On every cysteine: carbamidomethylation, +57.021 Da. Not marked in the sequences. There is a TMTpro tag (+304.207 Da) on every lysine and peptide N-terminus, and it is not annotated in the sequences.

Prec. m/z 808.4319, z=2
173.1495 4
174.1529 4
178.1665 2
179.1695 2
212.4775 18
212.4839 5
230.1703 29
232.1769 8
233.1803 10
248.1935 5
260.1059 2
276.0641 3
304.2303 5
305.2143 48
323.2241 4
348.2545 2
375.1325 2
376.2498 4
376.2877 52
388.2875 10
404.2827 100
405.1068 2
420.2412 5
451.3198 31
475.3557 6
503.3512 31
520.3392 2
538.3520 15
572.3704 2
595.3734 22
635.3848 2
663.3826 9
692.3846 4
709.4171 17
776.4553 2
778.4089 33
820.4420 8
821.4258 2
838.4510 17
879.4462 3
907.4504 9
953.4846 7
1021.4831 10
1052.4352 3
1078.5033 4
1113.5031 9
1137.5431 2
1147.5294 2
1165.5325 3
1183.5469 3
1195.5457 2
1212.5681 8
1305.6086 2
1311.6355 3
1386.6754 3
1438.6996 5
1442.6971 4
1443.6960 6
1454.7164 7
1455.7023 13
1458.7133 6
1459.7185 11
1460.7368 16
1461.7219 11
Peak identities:
  451.3198 y1 +K
  538.3520 y2 +S
  595.3734 y3 +G
  709.4171 y4 +N
  838.4510 y5 +E
  953.4846 y6 +D
  404.2827 b1 +V
  503.3512 b2 +V
  663.3826 b3 +C
  778.4089 b4 +D
  907.4504 b5 +E
  520.3392 y2-H2O
  692.3846 y4-NH3
  820.4420 y5-H2O
  821.4258 y5-NH3
  1147.5294 b8-H2O
  376.2877 a1
  475.3557 a2
  635.3848 a3
  260.1059 internal VC
  276.0641 internal CD
  375.1325 internal VCD
  405.1068 internal CDE
  305.2143 tag ion
What it could be:
  VVCDENGSK (prob. 0.99)
Modifications: only the fixed ones; Theoretical neutral mass: 1614.8533 Da; Mass error: -2.5 ppm; Bonds covered: 8 of 8; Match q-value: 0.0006; Neutral mass: 1614.849 Da; Stretches of unproven order: none

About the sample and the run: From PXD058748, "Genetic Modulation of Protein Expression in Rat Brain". The sample was prepared from Rattus norvegicus. Conditions of this sample: material: whole brain. Digestion protease: trypsin. The instrument was Orbitrap Fusion, and the fragmentation method was HCD.